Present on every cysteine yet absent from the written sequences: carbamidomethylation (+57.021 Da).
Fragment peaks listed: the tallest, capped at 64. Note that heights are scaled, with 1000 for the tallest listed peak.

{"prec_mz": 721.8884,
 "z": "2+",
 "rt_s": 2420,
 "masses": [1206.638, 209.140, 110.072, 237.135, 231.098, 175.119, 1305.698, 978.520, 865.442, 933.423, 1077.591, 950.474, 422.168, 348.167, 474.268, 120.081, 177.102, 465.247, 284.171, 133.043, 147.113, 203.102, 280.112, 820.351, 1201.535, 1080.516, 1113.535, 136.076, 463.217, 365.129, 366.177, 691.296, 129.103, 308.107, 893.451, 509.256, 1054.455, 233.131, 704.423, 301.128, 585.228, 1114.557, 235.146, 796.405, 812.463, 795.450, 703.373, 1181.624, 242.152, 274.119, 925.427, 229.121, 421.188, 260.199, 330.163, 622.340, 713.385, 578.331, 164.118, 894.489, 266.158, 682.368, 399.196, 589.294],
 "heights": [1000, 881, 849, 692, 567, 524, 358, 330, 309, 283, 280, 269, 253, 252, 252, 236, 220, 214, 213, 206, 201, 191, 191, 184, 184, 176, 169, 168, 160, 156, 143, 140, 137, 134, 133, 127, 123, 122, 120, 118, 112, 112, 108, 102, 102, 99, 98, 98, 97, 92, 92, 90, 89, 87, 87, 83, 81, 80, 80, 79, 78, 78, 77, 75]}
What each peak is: 110.072 (imm H), 136.076 (imm Y), 175.119 (y1), 209.140 (a2), 237.135 (b2), 348.167 (b3-H2O), 366.177 (b3), 465.247 (b4), 474.268 (y4), 578.331 (b5), 589.294 (y5), 865.442 (y7), 978.520 (y8), 1077.591 (y9), 1206.638 (y10), 1305.698 (y11)
Putative peptide: HVEVIYIDIADR (firm)
Calculated mass: 1441.7565 Da
Precursor error: +4.0 ppm
Bond coverage: 8 of 11
Protein: Phosphatidylinositol transfer protein alpha isoform (PITPNA, Q2HJ54)
Protein positions: 135-146
Organism: Bos taurus
Measured neutral mass: 1441.762 Da
Probable co-eluting peptide: TEVYGPMQNYLK [z=2] - 147.113 (y1), 231.098 (b2), 260.199 (y2), 796.405 (y6), 893.451 (y7), 950.474 (y8), 1113.535 (y9)

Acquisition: The material is from Bos taurus. Proteolysis was carried out with trypsin. Instrument used: Q Exactive HF. Fragmentation used: HCD.